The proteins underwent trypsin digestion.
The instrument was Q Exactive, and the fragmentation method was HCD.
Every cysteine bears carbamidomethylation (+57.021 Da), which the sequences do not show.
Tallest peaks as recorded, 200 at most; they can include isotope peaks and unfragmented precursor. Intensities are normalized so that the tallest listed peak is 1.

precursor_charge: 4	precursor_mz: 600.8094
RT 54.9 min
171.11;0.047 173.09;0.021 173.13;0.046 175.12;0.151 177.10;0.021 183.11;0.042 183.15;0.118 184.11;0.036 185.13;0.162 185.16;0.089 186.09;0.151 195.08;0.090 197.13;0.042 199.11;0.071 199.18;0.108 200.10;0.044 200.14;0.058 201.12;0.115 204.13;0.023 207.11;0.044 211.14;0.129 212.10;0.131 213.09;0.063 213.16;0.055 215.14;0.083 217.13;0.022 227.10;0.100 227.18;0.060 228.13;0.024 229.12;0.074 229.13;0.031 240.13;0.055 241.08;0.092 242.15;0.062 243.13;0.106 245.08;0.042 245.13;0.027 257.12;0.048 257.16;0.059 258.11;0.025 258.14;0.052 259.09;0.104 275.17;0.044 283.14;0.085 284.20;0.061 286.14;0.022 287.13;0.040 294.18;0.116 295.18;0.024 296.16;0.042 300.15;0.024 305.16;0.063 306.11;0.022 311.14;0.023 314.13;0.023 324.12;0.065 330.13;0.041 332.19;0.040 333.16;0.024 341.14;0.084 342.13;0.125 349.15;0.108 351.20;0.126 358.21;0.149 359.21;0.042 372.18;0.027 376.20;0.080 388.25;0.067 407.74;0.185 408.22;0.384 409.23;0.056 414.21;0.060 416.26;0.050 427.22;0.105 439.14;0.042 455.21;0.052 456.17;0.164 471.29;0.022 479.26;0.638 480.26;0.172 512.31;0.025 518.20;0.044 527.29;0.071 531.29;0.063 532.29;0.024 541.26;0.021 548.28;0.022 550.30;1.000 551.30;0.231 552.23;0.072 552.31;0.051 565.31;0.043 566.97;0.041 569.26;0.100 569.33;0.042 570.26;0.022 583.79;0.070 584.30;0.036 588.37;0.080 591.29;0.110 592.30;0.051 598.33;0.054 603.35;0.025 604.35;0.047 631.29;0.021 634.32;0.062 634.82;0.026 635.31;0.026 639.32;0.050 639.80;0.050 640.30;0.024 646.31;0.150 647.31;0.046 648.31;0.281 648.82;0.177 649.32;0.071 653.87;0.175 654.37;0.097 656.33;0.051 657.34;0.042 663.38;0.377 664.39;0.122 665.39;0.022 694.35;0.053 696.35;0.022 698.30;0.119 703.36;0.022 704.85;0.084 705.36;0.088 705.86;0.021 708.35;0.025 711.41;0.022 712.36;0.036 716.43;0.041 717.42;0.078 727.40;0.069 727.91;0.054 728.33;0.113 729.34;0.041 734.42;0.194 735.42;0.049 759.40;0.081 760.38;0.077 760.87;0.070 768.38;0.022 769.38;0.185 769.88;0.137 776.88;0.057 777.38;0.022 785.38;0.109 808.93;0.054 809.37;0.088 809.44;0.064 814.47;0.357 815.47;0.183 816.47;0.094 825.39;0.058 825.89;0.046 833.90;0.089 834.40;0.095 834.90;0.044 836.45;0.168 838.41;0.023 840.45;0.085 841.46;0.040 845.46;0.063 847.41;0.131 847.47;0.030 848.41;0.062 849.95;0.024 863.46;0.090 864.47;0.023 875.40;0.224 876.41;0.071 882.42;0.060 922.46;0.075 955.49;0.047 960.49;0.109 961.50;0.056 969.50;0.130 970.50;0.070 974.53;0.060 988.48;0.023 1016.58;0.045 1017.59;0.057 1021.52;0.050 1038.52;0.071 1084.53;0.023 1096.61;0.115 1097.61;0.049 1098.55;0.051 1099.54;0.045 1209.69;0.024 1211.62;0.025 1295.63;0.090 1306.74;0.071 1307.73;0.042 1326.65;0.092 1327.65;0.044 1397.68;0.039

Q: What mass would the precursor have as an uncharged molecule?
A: Result 2399.208 Da; calc: (m/z − 1.00728) × 4.

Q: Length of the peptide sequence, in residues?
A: 22 residues.

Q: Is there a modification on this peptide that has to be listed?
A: No modifications to list.

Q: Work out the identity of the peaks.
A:
294.18,y2 +FK
351.20,y3 +G
408.22,y4 +G
479.26,y5 +A
240.13,y5++
550.30,y6 +A
663.38,y7 +L
332.19,y7++
734.42,y8 +A
863.46,y9 +E
212.10,b2 +NP
341.14,b3 +E
456.17,b4 +D
569.26,b5 +L
698.30,b6 +E
882.42,b8 +AI
1038.52,b9 +R
583.79,b10++ +Q
1295.63,b11 +E
648.31,b11++
704.85,b12++ +L
769.38,b13++ +E
833.90,b14++ +E
1021.52,y19-H2O++
195.08,b2-NH3
324.12,b3-NH3
439.14,b4-NH3
552.23,b5-NH3
639.32,b11-H2O++
639.80,b11-NH3++
760.87,b13-NH3++
825.39,b14-NH3++
988.48,b18-NH3++
184.11,a2
541.26,a5
185.13,internal AI
186.09,internal AGG
199.11,internal PE-CO
200.10,internal AAG
201.12,internal DL-CO
215.14,internal LE-CO
227.10,internal PE
229.12,internal DL
241.08,internal EE-H2O
243.13,internal LE
245.08,internal ED
257.12,internal AAGG
258.11,internal QE
259.09,internal EE
330.13,internal EEA
333.16,internal AGGF
342.13,internal PED
372.18,internal ELE
414.21,internal RQE
455.21,internal PEDL
527.29,internal IRQE
295.18,y2 M+1
409.23,y4 M+1
480.26,y5 M+1
551.30,y6 M+1
552.31,y6 M+2
570.26,b5 M+1
584.30,b10++ M+1
648.82,b11++ M+1
649.32,b11++ M+2
664.39,y7 M+1
665.39,y7 M+2
705.36,b12++ M+1
705.86,b12++ M+2
735.42,y8 M+1
769.88,b13++ M+1
825.89,b14-NH3++ M+1
834.40,b14++ M+1
834.90,b14++ M+2
864.47,y9 M+1

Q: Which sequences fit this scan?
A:
1. NPEDLEAIRQELEEALAAGGFK	99%

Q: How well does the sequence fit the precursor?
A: Computed m/z 600.8065, giving +4.8 ppm error.